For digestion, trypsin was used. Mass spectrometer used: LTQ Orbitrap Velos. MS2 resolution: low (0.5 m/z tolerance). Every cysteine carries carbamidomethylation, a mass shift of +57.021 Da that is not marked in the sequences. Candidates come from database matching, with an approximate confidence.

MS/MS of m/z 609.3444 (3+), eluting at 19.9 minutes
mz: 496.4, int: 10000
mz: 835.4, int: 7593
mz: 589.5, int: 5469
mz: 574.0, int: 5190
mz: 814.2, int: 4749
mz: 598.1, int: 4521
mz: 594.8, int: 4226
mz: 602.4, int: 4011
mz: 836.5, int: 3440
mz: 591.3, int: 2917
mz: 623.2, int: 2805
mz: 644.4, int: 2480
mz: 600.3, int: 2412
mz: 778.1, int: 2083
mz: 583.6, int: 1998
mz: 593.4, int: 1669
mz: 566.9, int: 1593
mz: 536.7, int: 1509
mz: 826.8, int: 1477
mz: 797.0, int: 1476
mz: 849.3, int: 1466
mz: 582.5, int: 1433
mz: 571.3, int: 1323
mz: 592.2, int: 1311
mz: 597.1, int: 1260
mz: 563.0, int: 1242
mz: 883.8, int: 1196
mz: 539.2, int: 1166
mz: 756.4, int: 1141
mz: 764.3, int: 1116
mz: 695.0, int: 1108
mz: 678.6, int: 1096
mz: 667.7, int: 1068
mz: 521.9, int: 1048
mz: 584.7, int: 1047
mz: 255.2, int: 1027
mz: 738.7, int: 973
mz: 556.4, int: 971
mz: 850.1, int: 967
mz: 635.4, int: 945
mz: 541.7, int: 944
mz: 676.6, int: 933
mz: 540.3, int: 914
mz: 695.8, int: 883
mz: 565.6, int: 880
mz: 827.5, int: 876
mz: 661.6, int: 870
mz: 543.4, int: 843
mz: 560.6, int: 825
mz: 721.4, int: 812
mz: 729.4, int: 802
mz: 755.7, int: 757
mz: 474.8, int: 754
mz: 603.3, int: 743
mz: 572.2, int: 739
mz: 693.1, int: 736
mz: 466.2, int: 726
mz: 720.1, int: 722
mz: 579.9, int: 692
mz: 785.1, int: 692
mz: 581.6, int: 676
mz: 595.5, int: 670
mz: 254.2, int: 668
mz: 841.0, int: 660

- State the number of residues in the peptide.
  Residue count: 15.

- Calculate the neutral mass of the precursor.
  By the relation M = (m/z − 1.00728) × 3, M is 1825.011 Da.

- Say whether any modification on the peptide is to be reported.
  No, none.

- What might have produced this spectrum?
  RTVIIHDRPDITHPR
Posterior probability: 99%

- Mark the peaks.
  254.2 [y2-H2O]; 496.4 [y8++ or b8++]; 602.4 [b10++]; 623.2 [y5]; 778.1 [b13++]; 785.1 [y13++]

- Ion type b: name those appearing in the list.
  b10 and b13.

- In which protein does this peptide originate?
  SAFB-like transcription modulator (SLTM, Q9NWH9), residues 854 to 868.